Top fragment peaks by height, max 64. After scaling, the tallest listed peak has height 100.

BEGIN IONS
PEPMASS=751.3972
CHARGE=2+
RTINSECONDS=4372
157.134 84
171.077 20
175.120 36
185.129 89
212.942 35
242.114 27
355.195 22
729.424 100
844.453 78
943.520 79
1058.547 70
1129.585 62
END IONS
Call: LASTADVDAAVEIAR
Posterior probability: 99%
Close rivals: nothing close
Mods: none | Monoisotopic mass: 1500.7784 Da | Precursor error: +1.0 ppm | Cleavages seen: 7 of 14 | Precursor neutral mass: 1500.780 Da | Order not shown by the fragments: L1-A2, S3-T4, A9-A14
Annotation: 175.120: y1+, 729.424: y7+, 844.453: y8+, 943.520: y9+, 1058.547: y10+, 1129.585: y11+, 185.129: b2+, 355.195: b4-H2O+, 157.134: a2+

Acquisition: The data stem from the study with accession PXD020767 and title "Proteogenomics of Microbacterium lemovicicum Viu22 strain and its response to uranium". Species: Microbacterium sp. LEw-1055. Shotgun proteomics of the bacterium Microbacterium lemovicicum Viu22 exposed to 10 µM uranyl nitrate versus an untreated control, sampled at 30 min, 4 h and 24 h. Proteins were identified against a database derived from the strain's complete genome. The digesting enzyme was trypsin. Measured on Q Exactive HF.